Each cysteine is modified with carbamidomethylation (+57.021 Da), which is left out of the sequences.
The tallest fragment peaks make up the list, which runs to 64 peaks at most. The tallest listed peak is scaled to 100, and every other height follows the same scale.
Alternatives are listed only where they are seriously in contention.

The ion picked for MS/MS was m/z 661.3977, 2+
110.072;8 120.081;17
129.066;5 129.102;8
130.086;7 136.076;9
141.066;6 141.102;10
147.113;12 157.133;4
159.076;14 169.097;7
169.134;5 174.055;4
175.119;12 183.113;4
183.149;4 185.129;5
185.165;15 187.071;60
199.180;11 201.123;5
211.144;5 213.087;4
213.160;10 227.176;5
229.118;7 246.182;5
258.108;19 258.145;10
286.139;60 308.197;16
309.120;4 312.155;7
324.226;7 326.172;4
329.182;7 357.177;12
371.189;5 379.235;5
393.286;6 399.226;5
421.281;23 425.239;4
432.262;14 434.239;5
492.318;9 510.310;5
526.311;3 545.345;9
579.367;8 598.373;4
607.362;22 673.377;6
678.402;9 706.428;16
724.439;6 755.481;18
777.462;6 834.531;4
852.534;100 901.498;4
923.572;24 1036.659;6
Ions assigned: 129.102 (y1-H2O+), 130.086 (y1-NH3+), 141.102 (int(AP-CO)), 147.113 (y1+), 157.133 (int(IA-CO)), 159.076 (a2+), 169.097 (int(AP)), 183.149 (int(PL-CO)), 185.129 (int(IA)), 185.165 (int(VI-CO)), 187.071 (b2+), 199.180 (int(LL-CO)), 201.123 (int(EV-CO)), 211.144 (int(PL)), 213.160 (int(VI)), 227.176 (int(LL)), 229.118 (int(EV)), 246.182 (y2+), 258.145 (a3+), 286.139 (b3+), 308.197 (int(PPL)), 379.235 (int(IAPP)), 399.226 (b4+), 421.281 (int(PPLL)), 432.262 (y3+), 510.310 (int(PLLW)), 545.345 (y4+), 607.362 (int(PPLLW)), 706.428 (int(PPLLWV)), 755.481 (y6+), 852.534 (y7+), 923.572 (y8+), 1036.659 (y9+)
Candidates, best first:
1. GEVIAPPLLWVK	very high
Modifications: none
Calculated monoisotopic mass: 1320.7806 Da
Error: +0.2 ppm
Intensity explained: 71%
Cleavages seen: 9 of 11
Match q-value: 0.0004
Order not shown by the fragments: G1-E2, P7-L8

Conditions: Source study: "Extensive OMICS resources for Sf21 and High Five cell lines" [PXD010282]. Species listed for the study: Spodoptera frugiperda and Trichoplusia ni. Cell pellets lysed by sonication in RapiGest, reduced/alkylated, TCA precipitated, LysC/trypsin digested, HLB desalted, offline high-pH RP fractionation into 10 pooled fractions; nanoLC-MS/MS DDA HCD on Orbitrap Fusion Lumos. Sample conditions: strain: Sf21; material: cells; extract: tryptic peptides, high pH reversed-phase prefractionated; method: MaxQuant Andromeda peak list, HCD FTMS. Enzyme used for proteolysis: trypsin. Fragment m/z values are singly charged equivalents where a charge could be assigned, and as recorded otherwise.